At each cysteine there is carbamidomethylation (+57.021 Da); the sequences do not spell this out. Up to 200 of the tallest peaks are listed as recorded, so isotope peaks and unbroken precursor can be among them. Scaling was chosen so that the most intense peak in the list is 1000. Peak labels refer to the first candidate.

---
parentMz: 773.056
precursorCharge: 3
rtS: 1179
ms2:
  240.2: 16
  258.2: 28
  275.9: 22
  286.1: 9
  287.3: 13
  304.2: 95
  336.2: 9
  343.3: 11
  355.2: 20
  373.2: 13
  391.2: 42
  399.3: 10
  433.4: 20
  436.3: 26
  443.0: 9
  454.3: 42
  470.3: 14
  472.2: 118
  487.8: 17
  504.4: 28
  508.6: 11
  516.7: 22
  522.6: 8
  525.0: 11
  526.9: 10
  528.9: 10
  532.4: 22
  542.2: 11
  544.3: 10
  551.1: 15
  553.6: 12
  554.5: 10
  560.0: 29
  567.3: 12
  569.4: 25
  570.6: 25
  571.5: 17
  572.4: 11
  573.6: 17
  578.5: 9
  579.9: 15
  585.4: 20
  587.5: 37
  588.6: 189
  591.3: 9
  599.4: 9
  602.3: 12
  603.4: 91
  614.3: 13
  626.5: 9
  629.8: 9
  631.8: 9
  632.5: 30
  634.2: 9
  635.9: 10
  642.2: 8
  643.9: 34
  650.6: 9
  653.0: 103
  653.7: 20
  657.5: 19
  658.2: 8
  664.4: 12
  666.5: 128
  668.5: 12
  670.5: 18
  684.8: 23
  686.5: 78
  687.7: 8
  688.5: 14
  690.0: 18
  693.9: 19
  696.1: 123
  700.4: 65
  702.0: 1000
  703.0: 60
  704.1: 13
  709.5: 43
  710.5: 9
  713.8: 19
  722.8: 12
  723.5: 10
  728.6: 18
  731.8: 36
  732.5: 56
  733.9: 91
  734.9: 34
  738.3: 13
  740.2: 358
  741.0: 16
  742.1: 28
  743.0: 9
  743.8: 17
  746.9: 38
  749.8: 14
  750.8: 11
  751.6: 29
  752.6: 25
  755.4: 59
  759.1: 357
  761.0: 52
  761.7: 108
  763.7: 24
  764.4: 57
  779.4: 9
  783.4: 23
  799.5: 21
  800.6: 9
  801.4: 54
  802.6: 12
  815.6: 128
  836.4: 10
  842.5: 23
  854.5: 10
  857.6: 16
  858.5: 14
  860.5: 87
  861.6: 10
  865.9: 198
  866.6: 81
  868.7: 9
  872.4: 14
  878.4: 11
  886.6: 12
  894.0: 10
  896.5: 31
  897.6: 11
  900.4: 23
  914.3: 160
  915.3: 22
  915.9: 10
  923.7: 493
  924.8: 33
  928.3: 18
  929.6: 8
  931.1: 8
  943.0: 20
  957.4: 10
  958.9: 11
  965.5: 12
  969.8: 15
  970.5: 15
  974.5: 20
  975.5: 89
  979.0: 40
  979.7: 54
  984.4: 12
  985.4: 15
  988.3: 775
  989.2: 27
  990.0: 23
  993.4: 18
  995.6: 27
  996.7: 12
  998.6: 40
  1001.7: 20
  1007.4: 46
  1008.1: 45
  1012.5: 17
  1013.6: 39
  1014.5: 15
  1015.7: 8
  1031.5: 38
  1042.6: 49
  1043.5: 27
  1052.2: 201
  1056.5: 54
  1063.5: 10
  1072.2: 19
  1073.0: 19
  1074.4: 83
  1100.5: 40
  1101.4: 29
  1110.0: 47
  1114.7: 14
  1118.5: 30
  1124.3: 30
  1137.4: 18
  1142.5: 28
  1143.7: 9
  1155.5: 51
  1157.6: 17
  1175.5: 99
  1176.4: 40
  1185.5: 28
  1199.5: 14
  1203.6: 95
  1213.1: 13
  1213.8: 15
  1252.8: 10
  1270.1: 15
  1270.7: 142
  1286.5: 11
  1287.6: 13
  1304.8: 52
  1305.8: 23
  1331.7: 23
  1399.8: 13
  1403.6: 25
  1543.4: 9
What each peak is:
ion	m/z
y2	304.2
b4-18	454.3
b4	472.2
y4	532.4
y10^2	560.0
b5	587.5
y11^2	588.6
y5	603.4
y12^2	653.0
y19-18^3 or y19-17^3	696.1
y19^3 or y13^2	702.0
y6	732.5
y20^3	740.2
y14^2	759.1
b7-18	783.4
b7	801.4
y15^2	815.6
y7-18	842.5
y7	860.5
y7 13C	861.6
y16^2	865.9
b8-18	896.5
b8-18 13C	897.6
b8 or y17-18^2	914.3
y17^2	923.7
b18^2	943.0
y8	974.5
y18^2	988.3
b9-18	995.6
b9-18 13C	996.7
y9	1031.5
y19^2	1052.2
y10	1118.5
b10	1142.5
y11	1175.5
y11 13C	1176.4
y12	1304.8
y12 13C	1305.8
y13	1403.6
Peptide call: VDKEDTIIVEGSGNKEAVEER, probability 0.99
Molecular formula: C96H161N27O39
Share of listed intensity explained: 57%
From protein: Chaperonin GroEL (groL, A0A1F2PEH1)
Position in protein: 323-343
Observed mass: 2316.146 Da
Residues whose order the peaks leave open: E20-R21

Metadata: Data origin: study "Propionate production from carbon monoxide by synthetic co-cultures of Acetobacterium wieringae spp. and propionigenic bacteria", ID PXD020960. Organisms in this study: Acetobacterium wieringae and Anaerotignum neopropionicum DSM 3847. Sample details: strain: Acetobacterium wieringae strain JM + Anaerotignum neopropionicum DSM 3847; material: cell pellet; treatment: carbon monoxide with 20 mM acetate; medium: basal medium with 1 mM formate, 0.1 g/L yeast extract, 20 mM acetate, CO/N2/CO2 (50:30:20) headspace; time: day 15; extract: SDS lysate, in-gel trypsin digest; fraction: gel slice 2. The digestion used trypsin. The peptide ions were fragmented by CID; the mass spectrometer was LTQ Orbitrap. Low-resolution MS/MS; allow 0.5 m/z on fragment masses.